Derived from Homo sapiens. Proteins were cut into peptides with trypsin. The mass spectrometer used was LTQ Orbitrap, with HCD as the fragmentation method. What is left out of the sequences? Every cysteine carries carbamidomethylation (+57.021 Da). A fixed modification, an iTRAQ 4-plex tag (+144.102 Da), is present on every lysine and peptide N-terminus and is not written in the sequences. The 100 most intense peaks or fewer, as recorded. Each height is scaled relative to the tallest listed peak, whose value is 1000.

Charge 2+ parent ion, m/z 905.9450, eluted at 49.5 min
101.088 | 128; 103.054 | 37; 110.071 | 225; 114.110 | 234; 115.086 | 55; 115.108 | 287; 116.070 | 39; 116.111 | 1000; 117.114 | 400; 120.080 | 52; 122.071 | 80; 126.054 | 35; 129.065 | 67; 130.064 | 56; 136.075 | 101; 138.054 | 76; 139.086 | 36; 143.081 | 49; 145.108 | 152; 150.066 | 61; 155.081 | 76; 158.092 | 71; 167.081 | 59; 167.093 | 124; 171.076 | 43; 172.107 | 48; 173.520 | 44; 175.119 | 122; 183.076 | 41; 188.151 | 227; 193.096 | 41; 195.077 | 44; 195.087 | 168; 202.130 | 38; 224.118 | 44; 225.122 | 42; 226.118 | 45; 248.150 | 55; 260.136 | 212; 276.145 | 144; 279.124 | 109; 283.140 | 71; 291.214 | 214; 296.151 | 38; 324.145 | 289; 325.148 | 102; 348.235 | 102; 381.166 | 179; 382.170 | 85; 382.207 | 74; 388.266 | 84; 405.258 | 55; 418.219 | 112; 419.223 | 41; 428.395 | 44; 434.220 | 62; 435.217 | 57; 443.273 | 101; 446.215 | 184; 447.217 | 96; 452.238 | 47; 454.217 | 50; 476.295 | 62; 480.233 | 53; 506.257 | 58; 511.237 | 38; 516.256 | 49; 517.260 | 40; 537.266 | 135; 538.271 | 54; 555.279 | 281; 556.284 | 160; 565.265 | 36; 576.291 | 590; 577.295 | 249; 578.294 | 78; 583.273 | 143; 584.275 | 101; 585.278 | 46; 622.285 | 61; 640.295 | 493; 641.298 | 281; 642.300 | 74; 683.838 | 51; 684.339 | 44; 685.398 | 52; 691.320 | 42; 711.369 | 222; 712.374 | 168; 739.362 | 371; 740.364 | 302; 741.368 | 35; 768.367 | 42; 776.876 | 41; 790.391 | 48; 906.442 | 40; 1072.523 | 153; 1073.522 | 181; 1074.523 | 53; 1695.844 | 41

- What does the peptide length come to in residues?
  Peptide length = 16 residues.

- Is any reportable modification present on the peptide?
  No, there is none to report.

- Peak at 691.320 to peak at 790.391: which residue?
  Taking the difference yields 99.071, in agreement with valine (V), residue mass 99.068.

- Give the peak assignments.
  y(1) 175.119
y(4) 434.220
y(6) 576.291
y(7) 691.320
y(8) 790.391
y(11) 1072.523
b(1) 260.136
b(2) 446.215
b(3) 583.273
b(4) 640.295
b(5) 739.362
y(1)-NH3 158.092
b(3)-H2O 565.265
b(4)-H2O 622.285
a(2) 418.219
a(3) 555.279
a(5) 711.369
internal PGQ 283.140
internal WHG 381.166
internal VPGQ 382.207
internal WHGV 480.233
immonium H 110.071
whole tag 145.108
reporter ion 114.110
reporter ion 115.108
reporter ion 116.111
reporter ion 117.114
internal WHG M+1 382.170
a(2) M+1 419.223
b(2) M+1 447.217
a(3) M+1 556.284
y(6) M+1 577.295
y(6) M+2 578.294
b(3) M+1 584.275
b(3) M+2 585.278
b(4) M+1 641.298
b(4) M+2 642.300
a(5) M+1 712.374
b(5) M+1 740.364
b(5) M+2 741.368
y(11) M+1 1073.522
y(11) M+2 1074.523

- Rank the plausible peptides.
  DWHGVPGQVDAAMAGR [confident]

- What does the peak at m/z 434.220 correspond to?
  Peak at m/z 434.220, assigned y(4): the last 4 residues (MAGR), charge 1+.

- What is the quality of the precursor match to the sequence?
  Theoretical m/z = 905.9424, thus error = +2.9 ppm.

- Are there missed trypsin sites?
  Zero.